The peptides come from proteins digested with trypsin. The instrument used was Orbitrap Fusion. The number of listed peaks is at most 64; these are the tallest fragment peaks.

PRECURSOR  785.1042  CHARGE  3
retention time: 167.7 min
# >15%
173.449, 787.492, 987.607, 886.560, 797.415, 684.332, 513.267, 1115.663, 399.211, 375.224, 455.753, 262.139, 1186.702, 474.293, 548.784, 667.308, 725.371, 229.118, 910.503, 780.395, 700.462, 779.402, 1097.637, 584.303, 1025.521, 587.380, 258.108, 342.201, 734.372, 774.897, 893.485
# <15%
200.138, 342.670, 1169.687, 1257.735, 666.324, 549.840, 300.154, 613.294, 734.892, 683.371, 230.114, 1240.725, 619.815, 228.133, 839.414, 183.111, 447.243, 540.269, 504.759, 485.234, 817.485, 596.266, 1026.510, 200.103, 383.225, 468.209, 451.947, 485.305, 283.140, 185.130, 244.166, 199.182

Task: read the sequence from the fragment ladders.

The neutral mass is 2352.291 Da for the 3+ precursor at m/z 785.1042.

The y-ion series, read from the C-terminus, with a start of 19.018 (water plus a proton):
y2 262.139: +243.121 = a gap that could be D + K, or R + S
y3 375.224: +113.085 = L/I
y4 474.293: +99.069 = V
y5 587.380: +113.087 = L/I
y6 700.462: +113.082 = L/I
y7 787.492: +87.030 = S
y8 886.560: +99.068 = V
y9 987.607: +101.047 = T
y10 1115.663: +128.056 = Q
y11 1186.702: +71.039 = A
y12 1257.735: +71.033 = A
Whole peptide (MH+) minus the last y ion: 1095.56 = a stretch of undetermined residues

b ladder, starting at 1.007 for a proton, read from the N-terminus:
b2 228.133: +227.126 = a gap that could be A + R, or L/I + N, or Q + V
b4 485.234: +257.101 = a gap that could be A + W, or E + Q
b5 613.294: +128.060 = Q
b6 684.332: +71.038 = A
b7 797.415: +113.083 = L/I
b8 910.503: +113.088 = L/I
b9 1025.521: +115.018 = D

The complement of y 1257.735 lies 71.05 from b 1025.521: A

The steps fix <227.126><257.101>QALLDAAAQTVSLLVL<243.121>, where a mass stands for residues that they leave open. Read L as L or I.

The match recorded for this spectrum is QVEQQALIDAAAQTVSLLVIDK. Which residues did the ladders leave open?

QV weighs 227.127, for the gap of 227.126.
EQ weighs 257.101, for the gap of 257.101.
DK weighs 243.122, for the gap of 243.121.
The whole peptide comes to 2352.290 Da, against 2352.291 measured.

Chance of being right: 99%
Ion assignments: [(787.492, "y7"), (987.607, "y9"), (886.560, "y8"), (797.415, "b7"), (684.332, "b6"), (1115.663, "y10"), (375.224, "y3"), (262.139, "y2"), (1186.702, "y11"), (474.293, "y4"), (667.308, "b6-NH3"), (229.118, "internal-VE"), (910.503, "b8"), (780.395, "b7-NH3"), (700.462, "y6"), (779.402, "b7-H2O"), (1025.521, "b9"), (587.380, "y5"), (258.108, "internal-EQ"), (342.201, "internal-LID"), (893.485, "b8-NH3"), (200.138, "a2"), (1169.687, "y11-NH3"), (1257.735, "y12"), (666.324, "b6-H2O"), (300.154, "internal-IDA"), (613.294, "b5"), (230.114, "internal-QT"), (1240.725, "y12-NH3"), (228.133, "b2"), (485.234, "b4"), (596.266, "b5-NH3"), (200.103, "internal-QA"), (468.209, "b4-NH3"), (485.305, "y9-H2O++"), (185.130, "internal-AL")]